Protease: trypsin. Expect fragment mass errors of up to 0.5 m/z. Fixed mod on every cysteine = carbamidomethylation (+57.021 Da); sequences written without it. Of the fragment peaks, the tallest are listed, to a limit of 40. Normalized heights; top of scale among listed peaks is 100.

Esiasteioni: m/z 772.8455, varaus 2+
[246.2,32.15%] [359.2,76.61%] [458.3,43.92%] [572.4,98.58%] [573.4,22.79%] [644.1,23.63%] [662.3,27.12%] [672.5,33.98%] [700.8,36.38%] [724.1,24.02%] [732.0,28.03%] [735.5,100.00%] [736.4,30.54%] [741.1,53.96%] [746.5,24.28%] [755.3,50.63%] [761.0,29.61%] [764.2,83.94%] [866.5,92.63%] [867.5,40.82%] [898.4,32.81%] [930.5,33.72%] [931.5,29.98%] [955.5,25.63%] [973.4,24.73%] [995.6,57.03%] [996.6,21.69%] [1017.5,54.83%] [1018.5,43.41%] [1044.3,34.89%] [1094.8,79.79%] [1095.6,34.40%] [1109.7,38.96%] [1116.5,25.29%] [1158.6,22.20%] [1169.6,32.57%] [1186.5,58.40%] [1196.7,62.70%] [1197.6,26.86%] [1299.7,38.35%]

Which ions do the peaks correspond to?
735.5: y6 | 572.4: y5 | 866.5: y7 | 764.2: precursor-H2O++ | 359.2: y3 | 1196.7: y10 | 1186.5: b11 | 995.6: y8 | 458.3: y4 | 867.5: y7 iso1 | 1109.7: y9 | 1299.7: b12 | 672.5: y11++ | 246.2: y2 | 736.4: y6 iso1 | 662.3: b7-NH3 | 1197.6: y10 iso1 | 955.5: b9-H2O | 973.4: b9 | 573.4: y5 iso1 | 996.6: y8 iso1

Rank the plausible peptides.
SGGM(ox)SNEMYNVLAR
Conf.: very high, 99%

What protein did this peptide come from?
ATP citrate synthase (CHLRE_02g088600v5, A0A2K3E135), residues 176 to 189.

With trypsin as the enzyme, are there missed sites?
No, none.

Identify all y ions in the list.
y2, y3, y4, y5, y6, y7, y8, y9, y10 and y11.

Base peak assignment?
The ion observed at m/z 735.5 is y6. It represents the last 6 residues (YNVLAR), charge 1+.